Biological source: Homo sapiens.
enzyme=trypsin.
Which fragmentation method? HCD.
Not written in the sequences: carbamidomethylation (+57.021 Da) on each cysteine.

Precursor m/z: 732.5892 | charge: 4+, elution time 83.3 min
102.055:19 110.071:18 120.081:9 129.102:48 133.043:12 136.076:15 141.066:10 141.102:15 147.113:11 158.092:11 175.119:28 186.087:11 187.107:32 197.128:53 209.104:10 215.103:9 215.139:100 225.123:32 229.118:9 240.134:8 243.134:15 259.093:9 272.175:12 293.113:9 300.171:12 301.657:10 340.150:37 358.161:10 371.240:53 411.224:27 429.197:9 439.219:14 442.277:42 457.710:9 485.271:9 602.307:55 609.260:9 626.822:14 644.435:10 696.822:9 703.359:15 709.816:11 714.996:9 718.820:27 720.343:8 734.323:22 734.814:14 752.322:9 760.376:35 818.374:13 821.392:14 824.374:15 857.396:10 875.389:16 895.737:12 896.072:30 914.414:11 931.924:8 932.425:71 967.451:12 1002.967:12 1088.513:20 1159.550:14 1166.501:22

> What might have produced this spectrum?
ELDVEEAHAASTEEKEAGVGN[Deamidated]GTCAPVR
Probability: 99%

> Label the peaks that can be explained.
215.139 is a2, 932.425 is y9, 602.307 is y5, 371.240 is y3, 197.128 is internal-PV, 442.277 is y4, 340.150 is b3-H2O, 760.376 is y7, 187.107 is internal-DV-CO, 225.123 is b2-H2O, 896.072 is y26+++ 13C, 175.119 is y1, 1088.513 is y11, 102.055 is a1, 110.071 is H immonium, 703.359 is y6, 243.134 is b2, 824.374 is y24+++, 439.219 is b4-H2O, 1159.550 is y12, 895.737 is y26+++, 133.043 is C(cam) immonium, 1002.967 is y20++, 967.451 is y19++, 914.414 is y9-H2O, 158.092 is y1-NH3, 301.657 is y5++, 209.104 is internal-AH, 857.396 is y25+++, 358.161 is b3, 215.103 is internal-DV, 229.118 is internal-LD, 457.710 is y9-H2O++, 259.093 is internal-EE, 429.197 is y8-H2O++, 931.924 is y18++

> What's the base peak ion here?
m/z 215.139 is a2: the first 2 residues (EL), charge 1+, minus CO.

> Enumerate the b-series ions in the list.
b2 and b3.

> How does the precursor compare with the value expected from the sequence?
That is an error of +0.9 ppm, since the calculated m/z is 732.5885.